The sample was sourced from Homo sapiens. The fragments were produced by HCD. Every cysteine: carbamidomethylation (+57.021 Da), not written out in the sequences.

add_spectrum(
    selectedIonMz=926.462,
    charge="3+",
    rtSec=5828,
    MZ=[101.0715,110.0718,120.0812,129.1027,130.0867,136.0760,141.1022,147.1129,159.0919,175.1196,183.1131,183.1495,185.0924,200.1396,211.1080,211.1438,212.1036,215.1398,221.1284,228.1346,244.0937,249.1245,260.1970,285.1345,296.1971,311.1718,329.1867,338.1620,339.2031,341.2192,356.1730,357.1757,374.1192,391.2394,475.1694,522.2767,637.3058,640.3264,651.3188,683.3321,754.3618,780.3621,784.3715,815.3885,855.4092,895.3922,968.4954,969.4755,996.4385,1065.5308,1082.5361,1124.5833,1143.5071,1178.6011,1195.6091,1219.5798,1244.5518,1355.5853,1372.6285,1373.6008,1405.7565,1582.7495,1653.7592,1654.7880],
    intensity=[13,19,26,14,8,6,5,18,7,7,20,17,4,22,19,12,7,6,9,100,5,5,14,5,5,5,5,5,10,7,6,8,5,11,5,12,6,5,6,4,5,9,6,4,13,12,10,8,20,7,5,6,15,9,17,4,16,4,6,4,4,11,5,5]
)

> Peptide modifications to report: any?
Modifications to report: none.

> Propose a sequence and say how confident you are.
LNITNNGIHFAPLQTFTDEEMMIK
Chance of being right: 99%

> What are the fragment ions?
mz,ion
228.13,b2
120.08,immonium F
200.14,a2
996.44,y8
110.07,immonium H
211.11,b2-NH3
147.11,y1
183.15,int. PL-CO
1195.61,b11
1244.55,y10
1143.51,y9
260.20,y2
129.10,y1-H2O
101.07,immonium Q
895.39,y7
211.14,int. PL
522.28,y4
1582.75,y13
391.24,y3
339.20,int. PLQ
221.13,int. TF-CO
1178.60,b11-NH3
780.36,y6
130.09,y1-NH3
341.22,b3
215.14,int. IT
651.32,y5
1124.58,b10
356.17,int. HFA
1372.63,y11
285.13,int. HF
374.12,int. DEE
475.17,int. TDEE
249.12,int. TF
1355.59,y11-NH3
1405.76,b13

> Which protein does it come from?
Short/branched chain specific acyl-CoA dehydrogenase, mitochondrial (ACADSB, P45954), residues 42 to 65.

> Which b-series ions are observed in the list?
b2, b3, b10, b11 and b13.